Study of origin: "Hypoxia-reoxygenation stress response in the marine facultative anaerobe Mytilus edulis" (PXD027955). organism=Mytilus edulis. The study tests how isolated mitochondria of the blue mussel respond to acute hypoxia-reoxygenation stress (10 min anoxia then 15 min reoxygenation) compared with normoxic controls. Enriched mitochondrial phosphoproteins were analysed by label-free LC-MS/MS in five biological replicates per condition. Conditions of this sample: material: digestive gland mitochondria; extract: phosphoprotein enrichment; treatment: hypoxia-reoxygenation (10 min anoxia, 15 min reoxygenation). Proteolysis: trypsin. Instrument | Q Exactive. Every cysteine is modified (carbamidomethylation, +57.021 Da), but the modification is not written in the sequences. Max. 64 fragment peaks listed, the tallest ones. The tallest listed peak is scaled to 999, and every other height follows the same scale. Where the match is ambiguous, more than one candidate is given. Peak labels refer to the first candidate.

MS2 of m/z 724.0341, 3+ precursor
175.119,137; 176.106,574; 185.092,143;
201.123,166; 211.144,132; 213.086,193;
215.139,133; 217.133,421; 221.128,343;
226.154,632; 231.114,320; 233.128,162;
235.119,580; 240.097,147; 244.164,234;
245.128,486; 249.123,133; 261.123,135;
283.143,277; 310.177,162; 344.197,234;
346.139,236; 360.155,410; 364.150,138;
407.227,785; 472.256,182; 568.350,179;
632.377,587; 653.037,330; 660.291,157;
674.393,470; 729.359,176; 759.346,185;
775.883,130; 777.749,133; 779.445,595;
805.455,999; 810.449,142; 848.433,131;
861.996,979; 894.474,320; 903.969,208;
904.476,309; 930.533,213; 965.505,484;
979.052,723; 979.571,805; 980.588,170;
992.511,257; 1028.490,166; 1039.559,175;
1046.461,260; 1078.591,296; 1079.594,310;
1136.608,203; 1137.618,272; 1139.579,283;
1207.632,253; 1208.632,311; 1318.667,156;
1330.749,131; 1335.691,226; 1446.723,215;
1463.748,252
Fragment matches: y3 at 407.23, y6 at 779.45, y5 at 632.38, y8 at 965.51, internal DPF at 360.16, a2 at 221.13, b2-H2O at 231.11, y7 at 894.47, y10 isotope at 1208.63, y9 isotope at 1079.59, y15^2 isotope at 904.48, y9 at 1078.59, y10 at 1207.63, y12 at 1463.75, b3-H2O at 346.14, internal PFV at 344.20, y11 at 1335.69, y12-NH3 at 1446.72, y15^2 at 903.97, internal PFVQ at 472.26, internal PFVQQE at 729.36, y2 at 310.18, y11-NH3 at 1318.67, b3 at 364.15, b2 at 249.12
Best hit: FTDPFVQQELADFPKPYK 99%
PTMs: none | Molecular formula: C104H148N22O29 | Calculated monoisotopic mass: 2169.0783 Da | Precursor error: +1.0 ppm | Cleavages seen: 12 of 17 | Source protein: Heat shock protein 88,97 kDa heat shock protein,Heat shock protein 105 kDa,Heat shock protein 110,Heat shock 70 kDa protein 4L,Heat shock 70 kDa protein 16,Heat shock 70 kDa protein 4 (MEDL_38161, A0A8S3T7F8) | Protein positions: 74-91 | Taxon: Mytilus edulis | Residues whose order the peaks leave open: F1-T2, P4-V6, P14-K15, Y17-K18